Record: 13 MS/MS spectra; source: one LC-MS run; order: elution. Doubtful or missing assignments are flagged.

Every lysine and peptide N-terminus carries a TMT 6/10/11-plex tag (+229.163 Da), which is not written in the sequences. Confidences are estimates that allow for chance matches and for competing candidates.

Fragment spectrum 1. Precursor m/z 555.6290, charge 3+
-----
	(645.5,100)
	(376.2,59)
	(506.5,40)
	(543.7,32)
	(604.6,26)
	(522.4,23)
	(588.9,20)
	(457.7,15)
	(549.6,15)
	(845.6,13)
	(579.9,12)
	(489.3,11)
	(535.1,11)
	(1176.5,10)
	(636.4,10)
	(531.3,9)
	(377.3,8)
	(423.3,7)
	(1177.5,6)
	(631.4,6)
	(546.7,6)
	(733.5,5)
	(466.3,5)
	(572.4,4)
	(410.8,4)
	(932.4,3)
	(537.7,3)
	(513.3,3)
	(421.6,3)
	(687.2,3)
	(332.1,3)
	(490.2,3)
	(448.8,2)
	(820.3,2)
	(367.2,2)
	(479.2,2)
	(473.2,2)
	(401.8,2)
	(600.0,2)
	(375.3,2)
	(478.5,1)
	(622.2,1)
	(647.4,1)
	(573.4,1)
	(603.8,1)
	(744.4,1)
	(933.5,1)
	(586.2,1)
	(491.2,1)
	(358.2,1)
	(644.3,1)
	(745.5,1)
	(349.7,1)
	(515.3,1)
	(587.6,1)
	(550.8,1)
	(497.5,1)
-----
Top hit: NEVN(deam)GTSEDIK
Reliability: likely
Other candidates: N(deam)EVNGTSEDIK [long shot]
These differ only in where the modification sits.
Peak identities for the leading candidate: 645.5 = b10++ | 376.2 = y1 | 604.6 = y3 | 522.4 = b8-H2O++ | 588.9 = b9++ | 457.7 = b7-H2O++ | 549.6 = precursor-H2O+++ | 845.6 = b6 | 579.9 = b9-H2O++ | 489.3 = y2 | 1176.5 = b9 | 636.4 = b10-H2O++ | 531.3 = b8++ | 377.3 = y1 isotope | 423.3 = b6++ | 1177.5 = b9 isotope | 733.5 = y4 | 572.4 = b3 | 410.8 = y5++ | 932.4 = b7 | 687.2 = b4 | 490.2 = y2 isotope | 573.4 = b3 isotope | 933.5 = b7 isotope

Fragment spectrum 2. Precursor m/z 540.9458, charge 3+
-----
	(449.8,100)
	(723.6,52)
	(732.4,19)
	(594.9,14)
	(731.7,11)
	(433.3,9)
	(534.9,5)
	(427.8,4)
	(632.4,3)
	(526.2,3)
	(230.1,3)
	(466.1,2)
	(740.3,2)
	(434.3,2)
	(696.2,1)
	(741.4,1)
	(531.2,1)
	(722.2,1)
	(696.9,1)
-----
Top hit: GSFSDTGLGDGK + a sodium ion in place of a proton (+21.982 Da) (site open)
Reliability: long shot
Other candidates: nothing close
Peak identities: 449.8 = y7++ | 723.6 = b5 | 594.9 = b10++ | 433.3 = y2 | 534.9 = precursor-H2O+++ | 526.2 = b9++ | 740.3 = y5 | 434.3 = y2 isotope | 741.4 = y5 isotope

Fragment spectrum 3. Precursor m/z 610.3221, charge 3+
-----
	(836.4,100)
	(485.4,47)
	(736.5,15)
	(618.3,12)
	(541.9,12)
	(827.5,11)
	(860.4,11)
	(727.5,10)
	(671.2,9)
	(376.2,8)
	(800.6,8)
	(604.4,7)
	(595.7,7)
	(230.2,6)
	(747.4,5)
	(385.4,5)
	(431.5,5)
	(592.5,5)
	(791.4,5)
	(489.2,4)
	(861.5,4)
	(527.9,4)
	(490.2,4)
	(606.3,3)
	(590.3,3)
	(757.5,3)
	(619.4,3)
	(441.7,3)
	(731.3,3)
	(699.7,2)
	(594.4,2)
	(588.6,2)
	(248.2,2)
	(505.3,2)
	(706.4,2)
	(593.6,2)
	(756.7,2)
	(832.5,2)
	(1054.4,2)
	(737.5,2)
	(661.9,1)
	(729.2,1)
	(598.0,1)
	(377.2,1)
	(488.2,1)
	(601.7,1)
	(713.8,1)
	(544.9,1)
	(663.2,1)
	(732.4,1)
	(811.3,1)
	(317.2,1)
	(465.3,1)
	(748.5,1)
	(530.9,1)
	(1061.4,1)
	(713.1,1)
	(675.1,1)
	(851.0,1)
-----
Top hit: STAELEAEELEK with a sodium ion in place of a proton (+21.982 Da) (unlocalised)
Reliability: very likely
Other candidates: nothing close
Peak identities: 485.4 = y6++ | 618.3 = b4 or y3 | 541.9 = b8++ | 860.4 = b6 | 727.5 = b11++ | 671.2 = y9++ | 376.2 = y1 | 747.4 = y4 | 489.2 = b3 | 861.5 = b6 isotope | 590.3 = a4 | 731.3 = b5 | 505.3 = y2 | 706.4 = y10++ | 377.2 = y1 isotope | 732.4 = b5 isotope | 748.5 = y4 isotope

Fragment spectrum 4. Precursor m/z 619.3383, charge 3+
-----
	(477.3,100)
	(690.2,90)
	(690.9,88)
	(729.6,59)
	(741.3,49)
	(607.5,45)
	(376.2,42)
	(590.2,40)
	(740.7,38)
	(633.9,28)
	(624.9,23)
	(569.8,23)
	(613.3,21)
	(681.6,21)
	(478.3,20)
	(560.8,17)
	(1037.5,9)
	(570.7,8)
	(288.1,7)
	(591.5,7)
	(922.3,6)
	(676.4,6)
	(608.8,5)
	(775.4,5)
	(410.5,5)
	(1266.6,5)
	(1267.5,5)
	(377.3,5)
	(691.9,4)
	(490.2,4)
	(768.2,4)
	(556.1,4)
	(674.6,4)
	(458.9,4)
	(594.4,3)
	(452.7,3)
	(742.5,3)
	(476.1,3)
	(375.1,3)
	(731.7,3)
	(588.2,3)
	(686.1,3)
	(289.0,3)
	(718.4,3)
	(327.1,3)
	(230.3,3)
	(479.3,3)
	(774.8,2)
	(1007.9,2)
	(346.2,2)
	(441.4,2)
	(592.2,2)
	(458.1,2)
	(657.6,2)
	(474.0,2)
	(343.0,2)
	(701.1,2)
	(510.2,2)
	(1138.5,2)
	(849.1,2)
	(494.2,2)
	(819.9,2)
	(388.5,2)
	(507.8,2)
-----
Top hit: LN(deam)ESTFDTQITK
Reliability: very likely
Other candidates: nothing close
Formula: C76[13C]8H136N16[15N]2O28
Mass error: -2.7 ppm
Bonds covered: 8 of 11
Order not fixed by the main ion series: N2-T5
Peak identities: 477.3 = y2 | 690.2 = b10++ | 741.3 = b11++ | 376.2 = y1 | 590.2 = y3 | 633.9 = b9++ | 624.9 = b9-H2O++ | 569.8 = b8++ | 613.3 = precursor-H2O+++ | 681.6 = b10-H2O++ | 478.3 = y2 isotope | 560.8 = b8-H2O++ | 1037.5 = b7 | 922.3 = b6 | 775.4 = b5 | 1266.6 = b9 | 1267.5 = b9 isotope | 377.3 = y1 isotope | 452.7 = b6-H2O++ | 718.4 = y4 | 343.0 = b1 | 1138.5 = b8

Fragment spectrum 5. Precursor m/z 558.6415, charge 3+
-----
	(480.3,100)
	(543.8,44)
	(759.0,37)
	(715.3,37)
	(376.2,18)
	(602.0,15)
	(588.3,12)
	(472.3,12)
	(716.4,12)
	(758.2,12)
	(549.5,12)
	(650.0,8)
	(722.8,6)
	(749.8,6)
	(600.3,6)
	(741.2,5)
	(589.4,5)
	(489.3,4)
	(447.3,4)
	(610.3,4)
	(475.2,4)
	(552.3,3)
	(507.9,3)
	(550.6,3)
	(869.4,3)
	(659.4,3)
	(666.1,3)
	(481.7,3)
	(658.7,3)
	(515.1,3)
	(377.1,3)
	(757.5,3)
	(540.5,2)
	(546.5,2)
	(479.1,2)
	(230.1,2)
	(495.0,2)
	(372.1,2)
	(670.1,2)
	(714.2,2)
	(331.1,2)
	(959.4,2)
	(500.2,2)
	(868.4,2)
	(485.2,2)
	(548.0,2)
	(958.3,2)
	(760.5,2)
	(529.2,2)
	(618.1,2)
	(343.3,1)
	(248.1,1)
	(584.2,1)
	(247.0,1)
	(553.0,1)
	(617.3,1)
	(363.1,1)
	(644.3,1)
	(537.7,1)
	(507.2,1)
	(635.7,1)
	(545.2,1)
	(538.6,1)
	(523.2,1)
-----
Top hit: LEAGDYADLVK with a sodium ion in place of a proton (+21.982 Da) (unlocalised)
Reliability: very likely
Other candidates: nothing close
Peak identities: 480.3 = y6++ | 543.8 = b8++ | 715.3 = b5 | 376.2 = y1 | 602.0 = y9++ | 588.3 = y3 | 472.3 = b2 | 716.4 = b5 isotope | 589.4 = y3 isotope | 475.2 = y2 | 377.1 = y1 isotope

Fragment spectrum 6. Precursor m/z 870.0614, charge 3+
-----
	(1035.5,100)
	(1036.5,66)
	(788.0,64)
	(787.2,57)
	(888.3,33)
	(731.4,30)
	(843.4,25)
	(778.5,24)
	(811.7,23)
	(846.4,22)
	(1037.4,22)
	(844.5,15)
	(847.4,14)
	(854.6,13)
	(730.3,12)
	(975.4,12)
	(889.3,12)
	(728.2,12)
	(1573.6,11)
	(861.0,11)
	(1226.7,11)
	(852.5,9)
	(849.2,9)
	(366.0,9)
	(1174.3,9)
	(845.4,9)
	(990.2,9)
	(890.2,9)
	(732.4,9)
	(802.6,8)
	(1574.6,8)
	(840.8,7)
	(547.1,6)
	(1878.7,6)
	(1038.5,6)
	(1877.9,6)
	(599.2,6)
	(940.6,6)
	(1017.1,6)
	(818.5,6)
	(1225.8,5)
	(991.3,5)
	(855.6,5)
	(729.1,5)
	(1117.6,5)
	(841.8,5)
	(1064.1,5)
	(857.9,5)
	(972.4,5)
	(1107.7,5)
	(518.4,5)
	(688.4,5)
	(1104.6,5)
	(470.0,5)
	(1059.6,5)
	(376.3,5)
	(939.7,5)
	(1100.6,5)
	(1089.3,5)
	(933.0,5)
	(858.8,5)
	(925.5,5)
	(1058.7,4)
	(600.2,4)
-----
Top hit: DSLDDLFPNEEEEDPSN(deam)GLSR
Reliability: likely
Other candidates: nothing close
Peak identities: 1035.5 = b7 | 1036.5 = b7 isotope | 787.2 = y14++ | 888.3 = b6 | 731.4 = y7 | 778.5 = y14-H2O++ | 846.4 = y8 | 847.4 = y8 isotope | 975.4 = y9 | 889.3 = b6 isotope | 1573.6 = y14 | 861.0 = y15++ | 1174.3 = b19++ | 732.4 = y7 isotope | 1574.6 = y14 isotope | 547.1 = y5 | 1878.7 = b14 isotope | 1877.9 = b14 | 1117.6 = b18++ | 688.4 = b10++

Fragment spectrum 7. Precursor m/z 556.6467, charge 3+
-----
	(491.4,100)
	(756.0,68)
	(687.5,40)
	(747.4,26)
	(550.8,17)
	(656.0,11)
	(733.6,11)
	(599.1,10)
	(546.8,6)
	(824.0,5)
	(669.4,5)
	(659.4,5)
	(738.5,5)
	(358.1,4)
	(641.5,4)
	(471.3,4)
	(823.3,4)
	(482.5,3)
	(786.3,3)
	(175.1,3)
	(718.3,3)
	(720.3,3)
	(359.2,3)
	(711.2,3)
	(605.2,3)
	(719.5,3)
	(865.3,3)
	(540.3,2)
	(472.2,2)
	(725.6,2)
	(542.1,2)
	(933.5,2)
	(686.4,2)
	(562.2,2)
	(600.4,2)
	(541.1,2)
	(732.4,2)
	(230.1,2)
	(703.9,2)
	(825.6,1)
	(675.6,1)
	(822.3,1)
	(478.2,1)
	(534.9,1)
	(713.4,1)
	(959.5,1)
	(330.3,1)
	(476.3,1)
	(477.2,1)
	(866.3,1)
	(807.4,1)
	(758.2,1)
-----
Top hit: unassigned

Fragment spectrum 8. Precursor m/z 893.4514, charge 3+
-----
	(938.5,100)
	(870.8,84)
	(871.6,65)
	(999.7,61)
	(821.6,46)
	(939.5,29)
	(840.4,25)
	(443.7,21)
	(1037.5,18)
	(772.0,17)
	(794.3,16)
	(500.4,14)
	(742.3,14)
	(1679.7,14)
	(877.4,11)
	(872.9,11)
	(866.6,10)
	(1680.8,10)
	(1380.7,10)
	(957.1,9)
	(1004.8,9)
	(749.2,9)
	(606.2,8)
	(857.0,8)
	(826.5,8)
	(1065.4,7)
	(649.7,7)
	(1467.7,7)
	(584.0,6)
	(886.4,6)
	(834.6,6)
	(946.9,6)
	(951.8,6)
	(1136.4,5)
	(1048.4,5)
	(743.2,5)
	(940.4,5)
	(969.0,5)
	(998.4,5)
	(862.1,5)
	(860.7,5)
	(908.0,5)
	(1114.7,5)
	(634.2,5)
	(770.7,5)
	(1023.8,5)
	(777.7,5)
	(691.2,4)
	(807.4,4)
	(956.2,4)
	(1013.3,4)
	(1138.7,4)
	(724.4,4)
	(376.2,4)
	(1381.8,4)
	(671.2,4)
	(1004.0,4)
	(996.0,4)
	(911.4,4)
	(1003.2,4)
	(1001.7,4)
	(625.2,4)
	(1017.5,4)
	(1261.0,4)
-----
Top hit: FNEEHIPDSPFVVPVASPS(-h2o)GDAR
Reliability: toss-up
Other candidates: FNEEHIPDSPFVVPVASPSGD(-h2o)AR [long shot]; FNEEHIPDSPFVVPVAS(-h2o)PSGDAR [long shot]
These differ only in where the modification sits.
Peak identities for the leading candidate: 938.5 = y10 | 870.8 = b13++ | 999.7 = b6 | 821.6 = b12++ | 939.5 = y10 isotope | 840.4 = y17++ | 443.7 = b5++ | 1037.5 = y11 | 772.0 = b11++ | 500.4 = b6++ | 742.3 = y8 | 1679.7 = y17 | 1680.8 = y17 isotope | 1380.7 = y14 | 1004.8 = b16++ | 749.2 = b4 | 606.2 = b8++ | 649.7 = b9++ | 1467.7 = y15 | 886.4 = b5 | 1136.4 = y12 | 743.2 = y8 isotope | 969.0 = b15++ | 862.1 = b13-H2O++ | 1381.8 = y14 isotope | 671.2 = y7

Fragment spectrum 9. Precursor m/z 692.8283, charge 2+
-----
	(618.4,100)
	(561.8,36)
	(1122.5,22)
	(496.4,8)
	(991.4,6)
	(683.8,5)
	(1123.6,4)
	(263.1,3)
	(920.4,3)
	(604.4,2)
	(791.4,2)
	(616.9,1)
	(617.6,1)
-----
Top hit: EGPMFEAMIM
Reliability: very likely
Other candidates: nothing close
Formula: C58[13C]4H98N11[15N]O17S3
Mass error: -1.4 ppm
Bonds covered: 4 of 9
Peptide ends: one end was not made by the enzyme
Order not fixed by the main ion series: E1-F5, I9-M10
Peak identities: 1122.5 = b8 | 991.4 = b7 | 683.8 = precursor-H2O++ | 1123.6 = b8 isotope | 263.1 = y2 | 920.4 = b6 | 791.4 = b5

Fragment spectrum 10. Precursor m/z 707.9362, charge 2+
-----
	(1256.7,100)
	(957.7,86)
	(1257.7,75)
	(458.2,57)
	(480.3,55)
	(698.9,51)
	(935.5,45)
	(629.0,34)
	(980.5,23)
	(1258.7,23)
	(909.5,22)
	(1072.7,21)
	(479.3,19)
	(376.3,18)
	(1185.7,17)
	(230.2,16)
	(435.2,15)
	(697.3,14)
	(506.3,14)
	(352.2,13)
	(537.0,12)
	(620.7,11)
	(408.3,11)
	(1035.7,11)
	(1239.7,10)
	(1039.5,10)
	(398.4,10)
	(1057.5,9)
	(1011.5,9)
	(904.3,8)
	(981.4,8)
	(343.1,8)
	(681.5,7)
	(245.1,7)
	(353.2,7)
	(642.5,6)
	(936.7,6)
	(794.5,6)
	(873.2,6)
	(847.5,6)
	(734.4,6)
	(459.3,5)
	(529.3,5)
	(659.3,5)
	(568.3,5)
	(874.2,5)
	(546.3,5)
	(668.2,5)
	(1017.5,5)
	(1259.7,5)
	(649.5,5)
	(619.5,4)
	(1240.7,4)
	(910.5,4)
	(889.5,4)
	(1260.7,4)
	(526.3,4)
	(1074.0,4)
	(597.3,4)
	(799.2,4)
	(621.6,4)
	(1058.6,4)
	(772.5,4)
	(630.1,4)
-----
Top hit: not identified

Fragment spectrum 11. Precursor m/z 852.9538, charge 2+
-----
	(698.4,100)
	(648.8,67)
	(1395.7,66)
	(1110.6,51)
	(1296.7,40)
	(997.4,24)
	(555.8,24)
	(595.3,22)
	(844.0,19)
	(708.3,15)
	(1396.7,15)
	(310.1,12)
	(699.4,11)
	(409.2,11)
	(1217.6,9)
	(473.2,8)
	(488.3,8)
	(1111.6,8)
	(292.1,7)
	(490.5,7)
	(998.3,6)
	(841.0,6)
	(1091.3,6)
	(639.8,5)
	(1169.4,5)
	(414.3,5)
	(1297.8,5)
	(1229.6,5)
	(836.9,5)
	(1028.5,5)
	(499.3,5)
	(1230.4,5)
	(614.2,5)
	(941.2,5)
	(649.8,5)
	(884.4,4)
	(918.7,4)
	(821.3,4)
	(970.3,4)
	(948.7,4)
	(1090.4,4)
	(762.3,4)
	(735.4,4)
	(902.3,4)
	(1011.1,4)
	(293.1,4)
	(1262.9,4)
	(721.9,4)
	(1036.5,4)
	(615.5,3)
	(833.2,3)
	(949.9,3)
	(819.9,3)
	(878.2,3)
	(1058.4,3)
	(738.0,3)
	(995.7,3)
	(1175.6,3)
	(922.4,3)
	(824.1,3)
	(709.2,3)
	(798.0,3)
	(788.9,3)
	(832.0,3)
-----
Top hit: EEPPTTLLWVQY
Reliability: near certain
Other candidates: nothing close
Formula: C78[13C]4H122N15[15N]O23
Mass error: -2.5 ppm
Bonds covered: 7 of 11
Peptide ends: one end was not made by the enzyme
Order not fixed by the main ion series: E1-E2, P3-T5, Q11-Y12
Peak identities: 1395.7 = b10 | 1110.6 = b8 | 1296.7 = b9 | 997.4 = b7 | 595.3 = y4 | 844.0 = precursor-H2O++ | 708.3 = y5 | 1396.7 = b10 isotope | 310.1 = y2 | 409.2 = y3 | 1217.6 = y10 | 488.3 = b2 | 1111.6 = b8 isotope | 292.1 = y2-H2O | 998.3 = b7 isotope | 1297.8 = b9 isotope | 884.4 = b6 | 922.4 = y7 | 709.2 = y5 isotope

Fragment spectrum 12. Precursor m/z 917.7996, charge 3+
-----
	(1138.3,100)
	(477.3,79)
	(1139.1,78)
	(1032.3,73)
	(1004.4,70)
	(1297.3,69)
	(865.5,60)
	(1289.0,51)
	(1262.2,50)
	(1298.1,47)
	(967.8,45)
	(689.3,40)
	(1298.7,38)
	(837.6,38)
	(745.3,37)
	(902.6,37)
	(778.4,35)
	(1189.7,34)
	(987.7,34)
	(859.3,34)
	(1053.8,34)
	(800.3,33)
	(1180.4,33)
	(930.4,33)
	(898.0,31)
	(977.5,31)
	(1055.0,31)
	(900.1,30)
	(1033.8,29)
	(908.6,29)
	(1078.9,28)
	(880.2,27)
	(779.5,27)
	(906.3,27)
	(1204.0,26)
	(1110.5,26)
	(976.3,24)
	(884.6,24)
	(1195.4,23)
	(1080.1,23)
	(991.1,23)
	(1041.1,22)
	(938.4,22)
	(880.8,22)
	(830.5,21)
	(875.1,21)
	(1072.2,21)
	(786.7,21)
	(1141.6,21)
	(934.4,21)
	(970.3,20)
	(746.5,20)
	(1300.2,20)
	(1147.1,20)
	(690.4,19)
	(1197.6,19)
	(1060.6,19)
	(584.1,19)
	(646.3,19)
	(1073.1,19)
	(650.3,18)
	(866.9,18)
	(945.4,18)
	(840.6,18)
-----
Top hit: DSITVFVSNLPYSMQEPDTK with a sodium ion in place of a proton (+21.982 Da); the site is not settled
Reliability: toss-up
Other candidates: nothing close
Peak identities: 1138.3 = b18++ | 477.3 = y2 | 1032.3 = b16++ | 1004.4 = y15++ | 689.3 = y4 | 837.6 = y12++ | 745.3 = b5 | 1053.8 = y16++ | 930.4 = y14++ | 1204.0 = y19++ | 880.8 = y13++ | 690.4 = y4 isotope | 646.3 = b4 | 840.6 = y5

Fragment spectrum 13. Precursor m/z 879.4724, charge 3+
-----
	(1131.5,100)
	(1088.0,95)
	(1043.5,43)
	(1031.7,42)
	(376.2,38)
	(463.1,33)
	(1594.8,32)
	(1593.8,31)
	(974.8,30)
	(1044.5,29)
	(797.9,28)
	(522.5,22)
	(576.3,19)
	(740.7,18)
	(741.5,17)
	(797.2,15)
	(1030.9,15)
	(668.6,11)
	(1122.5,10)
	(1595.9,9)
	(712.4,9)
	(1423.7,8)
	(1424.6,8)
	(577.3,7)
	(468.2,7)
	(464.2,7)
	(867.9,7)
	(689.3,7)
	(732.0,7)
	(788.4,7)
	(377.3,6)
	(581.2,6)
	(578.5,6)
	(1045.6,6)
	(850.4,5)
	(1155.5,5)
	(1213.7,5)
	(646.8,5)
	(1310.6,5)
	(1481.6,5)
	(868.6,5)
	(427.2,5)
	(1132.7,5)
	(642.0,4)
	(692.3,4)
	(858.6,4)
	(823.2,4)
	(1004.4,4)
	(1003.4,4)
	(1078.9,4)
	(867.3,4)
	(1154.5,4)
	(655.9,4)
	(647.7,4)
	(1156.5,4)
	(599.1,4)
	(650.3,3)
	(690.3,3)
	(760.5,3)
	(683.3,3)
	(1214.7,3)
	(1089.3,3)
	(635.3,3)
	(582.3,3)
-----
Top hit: EFETSN(deam)GDSLLGLPEGALISK
Reliability: likely
Other candidates: nothing close
Peak identities: 1131.5 = b20++ | 1088.0 = b19++ | 1043.5 = y8 | 376.2 = y1 | 463.1 = y2 | 1594.8 = b13 isotope | 1593.8 = b13 | 974.8 = b17++ | 1044.5 = y8 isotope | 797.9 = b13++ | 522.5 = y8++ | 576.3 = y3 | 740.7 = b12++ | 1030.9 = b18++ | 1122.5 = b20-H2O++ or b20-NH3++ | 712.4 = b11++ | 1423.7 = b11 | 1424.6 = b11 isotope | 577.3 = y3 isotope | 464.2 = y2 isotope | 689.3 = y4 | 788.4 = b13-H2O++ | 377.3 = y1 isotope | 1213.7 = y10 | 646.8 = b10-H2O++ | 1310.6 = b10 | 823.2 = b5 | 690.3 = y4 isotope | 760.5 = y5 | 1214.7 = y10 isotope | 635.3 = b3

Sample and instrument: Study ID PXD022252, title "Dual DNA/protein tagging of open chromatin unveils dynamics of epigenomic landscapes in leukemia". Source organism: Homo sapiens. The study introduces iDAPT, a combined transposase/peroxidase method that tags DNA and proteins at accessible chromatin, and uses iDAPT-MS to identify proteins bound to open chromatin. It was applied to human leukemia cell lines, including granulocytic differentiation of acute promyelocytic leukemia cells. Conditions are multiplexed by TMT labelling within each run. Biotin-labelled nuclear lysates enriched on streptavidin beads, on-bead LysC/trypsin digestion, TMT labelling, pooling, basic reversed-phase fractionation into 24 fractions; nanoLC on Accucore C18, Orbitrap Fusion with SPS-MS3 TMT quantification. Experimental condition: material: nuclear lysate; extract: streptavidin enrichment of biotin-tagged chromatin proteins. Cleaved with trypsin. The fragmentation method was CID, and the measurements were made on LTQ Orbitrap. Expect fragment mass errors of up to 0.5 m/z.